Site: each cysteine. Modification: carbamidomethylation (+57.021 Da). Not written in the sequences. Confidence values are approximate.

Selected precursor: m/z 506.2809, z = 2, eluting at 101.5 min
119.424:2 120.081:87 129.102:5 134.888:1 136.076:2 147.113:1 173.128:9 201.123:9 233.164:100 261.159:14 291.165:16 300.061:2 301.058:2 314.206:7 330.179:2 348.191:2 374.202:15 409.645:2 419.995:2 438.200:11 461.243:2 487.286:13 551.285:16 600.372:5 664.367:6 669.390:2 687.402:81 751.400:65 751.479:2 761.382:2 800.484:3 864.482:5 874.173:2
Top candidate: FISILM[+15.9949]GSK - 99%
Modified residues: oxidation on M6 | Protein: N5-carboxyaminoimidazole ribonucleotide mutase (purE, B9L665) | Position in protein: 3-11 | Precursor neutral mass: 1010.547 Da | Residues whose order the peaks leave open: G7-S8
Fragment matches:
| m/z | ion |
|---|---|
| 120.081 | Imm-F |
| 129.102 | y1-H2O |
| 147.113 | y1 |
| 173.128 | int. IS-CO |
| 201.123 | int. IS |
| 233.164 | a2 |
| 261.159 | b2 |
| 291.165 | y3 |
| 314.206 | int. ISI |
| 330.179 | b3-H2O |
| 348.191 | b3 |
| 374.202 | y4-CH4SO |
| 438.200 | y4 |
| 461.243 | int. SILM[+15.9949] |
| 487.286 | y5-CH4SO |
| 551.285 | y5 |
| 600.372 | y6-CH4SO |
| 664.367 | y6 |
| 687.402 | y7-CH4SO |
| 751.400 | y7 |
| 800.484 | y8-CH4SO |
| 864.482 | y8 |

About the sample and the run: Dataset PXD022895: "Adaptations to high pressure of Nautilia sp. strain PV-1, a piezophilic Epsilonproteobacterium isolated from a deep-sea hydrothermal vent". The material is from Nautilia sp. PV-1. Recorded for this sample: strain: PV-1; material: cells; genome: NZ_CP026530. Proteolytic enzyme: trypsin. Analysis was carried out on Q Exactive HF.